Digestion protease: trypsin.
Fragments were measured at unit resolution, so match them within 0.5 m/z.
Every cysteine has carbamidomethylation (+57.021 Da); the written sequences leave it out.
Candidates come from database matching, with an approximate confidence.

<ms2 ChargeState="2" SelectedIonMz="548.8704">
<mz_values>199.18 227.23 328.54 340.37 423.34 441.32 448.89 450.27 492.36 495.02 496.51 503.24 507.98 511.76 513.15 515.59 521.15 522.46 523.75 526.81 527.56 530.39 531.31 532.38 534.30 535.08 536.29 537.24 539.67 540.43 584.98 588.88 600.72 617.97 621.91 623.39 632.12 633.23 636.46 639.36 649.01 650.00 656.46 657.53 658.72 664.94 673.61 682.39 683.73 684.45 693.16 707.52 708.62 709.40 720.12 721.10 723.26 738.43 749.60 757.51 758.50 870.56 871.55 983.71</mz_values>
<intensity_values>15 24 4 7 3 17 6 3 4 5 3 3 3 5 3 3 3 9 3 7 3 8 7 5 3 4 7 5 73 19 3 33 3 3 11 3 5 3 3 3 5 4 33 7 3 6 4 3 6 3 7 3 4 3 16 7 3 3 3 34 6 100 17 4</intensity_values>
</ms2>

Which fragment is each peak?
656.46 = y(6), 757.51 = y(7) +T, 870.56 = y(8) +L, 983.71 = y(9) +L, 492.36 = y(9)^2, 227.23 = b(2) +IL, 340.37 = b(3) +L, 441.32 = b(4) +T, 738.43 = b(7) +PIS, 423.34 = b(4)-18, 199.18 = a(2), 539.67 = p-18^2, 657.53 = y(6) M+1, 758.50 = y(7) M+1, 871.55 = y(8) M+1

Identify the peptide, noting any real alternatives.
ILLTPISVLK 99%

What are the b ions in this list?
b2, b3, b4 and b7.